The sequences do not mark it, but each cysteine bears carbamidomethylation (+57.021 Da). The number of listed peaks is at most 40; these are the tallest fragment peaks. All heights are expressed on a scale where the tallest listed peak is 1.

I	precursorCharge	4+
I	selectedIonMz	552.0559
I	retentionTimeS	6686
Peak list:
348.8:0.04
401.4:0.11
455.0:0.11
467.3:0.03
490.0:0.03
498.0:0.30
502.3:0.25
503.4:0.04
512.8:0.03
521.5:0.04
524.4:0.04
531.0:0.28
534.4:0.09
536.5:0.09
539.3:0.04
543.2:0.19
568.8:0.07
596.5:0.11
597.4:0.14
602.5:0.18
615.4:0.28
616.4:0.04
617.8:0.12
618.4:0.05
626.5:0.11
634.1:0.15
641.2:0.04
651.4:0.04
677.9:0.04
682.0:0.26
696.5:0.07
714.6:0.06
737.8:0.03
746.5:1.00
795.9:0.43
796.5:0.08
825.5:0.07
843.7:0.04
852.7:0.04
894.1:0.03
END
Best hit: HVTTIVHPADYQEVLTLLR
Certainty: 99%
Modified residues: none
Monoisotopic mass: 2204.1954 Da
Error: -0.4 ppm
Matched intensity: 75%
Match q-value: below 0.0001
Protein: Bifunctional purine biosynthesis protein PurH (purH, A6QFT1)
Organism: Staphylococcus aureus
Order not fixed by the main ion series: H1-V6, H7-D10, Y11-Q12, L17-R19
Peak annotations: 401.4 is y(3) | 455.0 is b(12)+++ | 498.0 is b(13)+++ | 502.3 is y(4) | 503.4 is y(4) 13C | 531.0 is b(14)+++ | 534.4 is b(5)-H2O | 536.5 is b(10)++ | 597.4 is y(5)-H2O | 602.5 is b(16)+++ | 615.4 is y(5) | 616.4 is y(5) 13C | 651.4 is b(6) | 682.0 is b(12)++ | 696.5 is y(6)-H2O | 714.6 is y(6) | 746.5 is b(13)++ | 795.9 is b(14)++ | 825.5 is y(7)-H2O | 852.7 is b(15)++

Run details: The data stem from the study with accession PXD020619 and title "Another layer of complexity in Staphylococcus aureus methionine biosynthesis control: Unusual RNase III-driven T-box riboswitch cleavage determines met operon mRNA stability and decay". The sample analysed here came from Staphylococcus aureus subsp. aureus str. Newman. Digestion enzyme: trypsin. Peptide fragmentation: CID. Fragment tolerance: 0.5 m/z.